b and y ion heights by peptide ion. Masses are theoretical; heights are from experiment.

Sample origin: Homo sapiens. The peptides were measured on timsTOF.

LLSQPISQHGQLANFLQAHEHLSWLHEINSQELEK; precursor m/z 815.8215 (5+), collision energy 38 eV
389.239 , 34 "y3" | 442.266 , 31 "b4" | 518.282 , 37 "y4"
613.804 , 100 "y10 2+" | 646.341 , 46 "y5" | 687.380 , 30 "b13 2+"
733.373 , 25 "y6" | 739.435 , 23 "b7" | 744.402 , 55 "b14 2+"
847.416 , 23 "y7" | 863.444 , 84 "y14 2+" | 931.973 , 96 "y15 2+"
938.507 , 23 "b17 2+" | 960.500 , 62 "y8" | 996.495 , 54 "y16 2+"
1065.024 , 35 "y17 2+" | 1089.542 , 35 "y9" | 1100.543 , 45 "y18 2+"
1226.601 , 17 "y10" | 1351.670 , 25 "y22 2+" | 1612.797 , 6 "y13"

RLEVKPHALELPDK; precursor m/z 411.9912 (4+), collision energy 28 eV
262.140 , 85 "y2" | 359.193 , 54 "y3" | 399.235 , 100 "b3"
430.759 , 98 "b7 2+" | 466.277 , 88 "b8 2+" | 498.303 , 45 "b4"
587.341 , 91 "b10 2+" | 601.319 , 53 "y5" | 626.398 , 86 "b5"
714.403 , 49 "y6" | 723.451 , 47 "b6" | 785.440 , 71 "y7"

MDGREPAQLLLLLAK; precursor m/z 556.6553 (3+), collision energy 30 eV
343.650 , 100 "b6 2+" | 444.318 , 82 "y4" | 589.240 , 28 "b5"
670.486 , 49 "y6" | 711.446 , 59 "y13 2+" | 757.330 , 48 "b7"
768.959 , 34 "y14 2+" | 783.570 , 54 "y7"

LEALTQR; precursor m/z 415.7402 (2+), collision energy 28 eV
243.134 , 65 "b2" | 314.171 , 48 "b3" | 404.225 , 42 "y3"
517.309 , 60 "y4" | 588.346 , 100 "y5" | 717.389 , 58 "y6"